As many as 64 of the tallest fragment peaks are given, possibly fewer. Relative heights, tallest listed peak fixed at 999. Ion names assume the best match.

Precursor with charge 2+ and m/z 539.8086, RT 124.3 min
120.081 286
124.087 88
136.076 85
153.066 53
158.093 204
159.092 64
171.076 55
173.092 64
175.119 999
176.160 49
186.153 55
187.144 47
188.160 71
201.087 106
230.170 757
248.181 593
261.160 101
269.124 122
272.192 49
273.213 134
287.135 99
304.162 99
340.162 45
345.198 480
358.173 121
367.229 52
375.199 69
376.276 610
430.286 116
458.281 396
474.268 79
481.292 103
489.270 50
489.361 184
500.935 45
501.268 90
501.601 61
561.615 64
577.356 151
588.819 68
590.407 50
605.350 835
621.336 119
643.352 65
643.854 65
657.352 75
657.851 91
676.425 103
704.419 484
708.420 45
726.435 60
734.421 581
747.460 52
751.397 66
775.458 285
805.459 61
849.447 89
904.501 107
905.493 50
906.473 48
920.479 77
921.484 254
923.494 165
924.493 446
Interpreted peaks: 175.119 -> y1, 304.162 -> y2, 375.199 -> y3, 474.268 -> y4, 621.336 -> y5, 734.421 -> y6, 345.198 -> b1, 458.281 -> b2, 605.350 -> b3, 704.419 -> b4, 775.458 -> b5, 904.501 -> b6, 158.093 -> y1-NH3, 287.135 -> y2-NH3, 358.173 -> y3-NH3, 430.286 -> a2, 577.356 -> a3, 676.425 -> a4, 747.460 -> a5, 173.092 -> int(AE-CO), 201.087 -> int(AE), 261.160 -> int(LF), 120.081 -> Imm-F, 230.170 -> cleaved tag
Rank 1: [+229.1629]-DLFVAER, probability 99%
Mods: a TMT 6/10/11-plex tag on the N-terminus
Cleavages seen: 6 of 6
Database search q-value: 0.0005
From protein: Rho guanine nucleotide exchange factor 12 (ARHGEF12, Q9NZN5)
Residues: 1207-1213
Species: Homo sapiens
Observed mass: 1077.603 Da
Order not shown by the fragments: none

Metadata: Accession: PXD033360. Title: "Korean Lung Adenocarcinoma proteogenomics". Source organism: Homo sapiens. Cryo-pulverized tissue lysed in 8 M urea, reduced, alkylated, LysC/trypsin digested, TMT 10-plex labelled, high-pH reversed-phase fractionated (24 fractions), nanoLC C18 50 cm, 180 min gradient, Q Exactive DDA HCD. Conditions of this sample: material: lung tissue; clinical group: never-smoker lung adenocarcinoma without EGFR or ALK alteration; extract: tryptic peptides, high-pH reversed-phase fraction, global proteome; fraction: 10. Protease for the digest: trypsin. Fragmentation: HCD; instrument: Q Exactive.